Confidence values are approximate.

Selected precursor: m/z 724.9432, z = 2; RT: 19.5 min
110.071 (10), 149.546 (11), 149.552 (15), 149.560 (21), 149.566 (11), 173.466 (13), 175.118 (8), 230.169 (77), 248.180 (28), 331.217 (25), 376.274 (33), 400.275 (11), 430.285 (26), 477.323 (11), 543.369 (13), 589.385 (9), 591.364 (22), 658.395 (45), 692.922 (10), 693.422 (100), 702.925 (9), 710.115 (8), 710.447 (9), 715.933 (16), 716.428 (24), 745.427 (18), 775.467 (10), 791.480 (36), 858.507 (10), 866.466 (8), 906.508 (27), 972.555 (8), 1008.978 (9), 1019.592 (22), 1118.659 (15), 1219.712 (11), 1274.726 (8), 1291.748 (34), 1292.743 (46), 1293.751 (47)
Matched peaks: 230.169 = tag ion | 331.217 = b1 | 376.274 = y1 | 430.285 = b2 | 477.323 = y2 | 543.369 = b3 | 591.364 = y3 | 658.395 = b4 | 715.933 = precursor-H2O++ | 716.428 = precursor-NH3++ | 745.427 = b5 | 791.480 = y5 | 858.507 = b6 | 906.508 = y6 | 972.555 = b7 | 1019.592 = y7 | 1118.659 = y8
Top candidate: [TMT6plex]-TVIDSINTK[TMT6plex] 90%
Formula: C58[13C]8H115N13[15N]2O20; Calculated mass: 1447.8652 Da; Precursor mass error: +4.6 ppm; Share of listed intensity explained: 49%; Measured neutral mass: 1447.872 Da

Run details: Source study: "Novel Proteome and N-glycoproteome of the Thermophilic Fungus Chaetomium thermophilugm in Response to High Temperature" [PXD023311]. Organism(s): Thermochaetoides thermophila. The proteins were cleaved with trypsin. Instrument used: Q Exactive Plus. Fragmentation used: HCD.